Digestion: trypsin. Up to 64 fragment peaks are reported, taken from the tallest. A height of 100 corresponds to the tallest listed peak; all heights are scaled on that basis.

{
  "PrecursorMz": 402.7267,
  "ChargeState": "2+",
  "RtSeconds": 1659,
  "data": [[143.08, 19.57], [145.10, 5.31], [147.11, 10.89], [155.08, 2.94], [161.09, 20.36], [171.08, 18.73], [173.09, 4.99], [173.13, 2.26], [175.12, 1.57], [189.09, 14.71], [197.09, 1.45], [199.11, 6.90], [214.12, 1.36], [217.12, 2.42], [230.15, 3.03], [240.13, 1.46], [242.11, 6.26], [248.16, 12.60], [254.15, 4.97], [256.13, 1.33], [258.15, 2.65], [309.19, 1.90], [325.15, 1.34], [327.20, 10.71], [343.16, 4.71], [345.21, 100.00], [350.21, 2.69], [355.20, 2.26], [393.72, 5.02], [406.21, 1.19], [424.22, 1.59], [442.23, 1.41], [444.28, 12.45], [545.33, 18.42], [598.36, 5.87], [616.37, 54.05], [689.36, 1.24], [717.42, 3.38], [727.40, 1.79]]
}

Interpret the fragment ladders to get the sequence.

Neutral mass 803.439 Da (precursor m/z 402.7267, 2+).

Start at 19.018 (water plus a proton) and follow the y series from the C-terminus:
y1 147.11: +128.09 = K
y2 248.16: +101.05 = T
y3 345.21: +97.05 = P
y4 444.28: +99.07 = V
y5 545.33: +101.05 = T
y6 616.37: +71.04 = A
y7 717.42: +101.05 = T
End of the y ladder to MH+: 87.03 = S

Match = STATVPTK, mass (calc.) = 803.439 Da.

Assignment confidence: confident
Peak assignments:
internal TA-CO 145.10
y1 147.11
internal TA-H2O 155.08
a2 161.09
b2-H2O 171.08
internal TA 173.09
b2 189.09
internal PT 199.11
y2-H2O 230.15
b3-H2O 242.11
y2 248.16
y3-H2O 327.20
b4-H2O 343.16
y3 345.21
y7-H2O^2+ 350.21
parent-H2O^2+ 393.72
b5-H2O 442.23
y4 444.28
y5 545.33
y6-H2O 598.36
y6 616.37
y7 717.42